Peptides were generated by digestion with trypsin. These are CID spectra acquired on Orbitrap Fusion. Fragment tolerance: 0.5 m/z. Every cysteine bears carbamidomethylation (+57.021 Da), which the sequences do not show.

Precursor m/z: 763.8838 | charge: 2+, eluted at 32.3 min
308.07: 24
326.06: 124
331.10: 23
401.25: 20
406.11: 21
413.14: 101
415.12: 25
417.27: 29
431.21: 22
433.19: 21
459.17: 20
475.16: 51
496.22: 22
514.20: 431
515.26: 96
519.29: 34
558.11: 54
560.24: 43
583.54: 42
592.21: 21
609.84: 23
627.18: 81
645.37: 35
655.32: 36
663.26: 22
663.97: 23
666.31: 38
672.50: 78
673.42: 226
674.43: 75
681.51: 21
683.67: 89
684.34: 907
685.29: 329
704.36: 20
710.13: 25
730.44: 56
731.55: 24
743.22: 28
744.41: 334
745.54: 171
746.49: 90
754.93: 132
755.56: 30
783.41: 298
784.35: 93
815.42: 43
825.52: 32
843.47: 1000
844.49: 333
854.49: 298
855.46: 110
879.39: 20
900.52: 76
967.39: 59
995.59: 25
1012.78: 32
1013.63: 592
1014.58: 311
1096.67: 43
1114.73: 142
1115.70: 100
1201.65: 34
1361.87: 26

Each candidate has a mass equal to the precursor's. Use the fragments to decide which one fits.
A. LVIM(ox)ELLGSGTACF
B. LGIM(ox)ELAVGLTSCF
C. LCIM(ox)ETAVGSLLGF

B, which is LGIM(ox)ELAVGLTSCF. Per candidate, the matched b and y ions number 3 for A, 19 for B and 2 for C.

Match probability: 0.99
Identified fragments:
| m/z | ion |
|---|---|
| 326.06 | y2 |
| 413.14 | y3 |
| 514.20 | y4 |
| 627.18 | y5 |
| 684.34 | y6 |
| 783.41 | y7 |
| 854.49 | y8 |
| 431.21 | b4 |
| 560.24 | b5 |
| 673.42 | b6 |
| 744.41 | b7 |
| 843.47 | b8 |
| 900.52 | b9 |
| 1013.63 | b10 |
| 1114.73 | b11 |
| 1201.65 | b12 |
| 308.07 | y2-H2O |
| 496.22 | y4-H2O |
| 666.31 | y6-H2O |
| 655.32 | b6-H2O |
| 825.52 | b8-H2O |
| 995.59 | b10-H2O |
| 645.37 | a6 |
| 754.93 | prec-H2O^2 |
| 515.26 | y4 iso1 |
| 674.43 | b6 iso1 |
| 685.29 | y6 iso1 |
| 745.54 | b7 iso1 |
| 784.35 | y7 iso1 |
| 844.49 | b8 iso1 |
| 855.46 | y8 iso1 |
| 1014.58 | b10 iso1 |
| 1115.70 | b11 iso1 |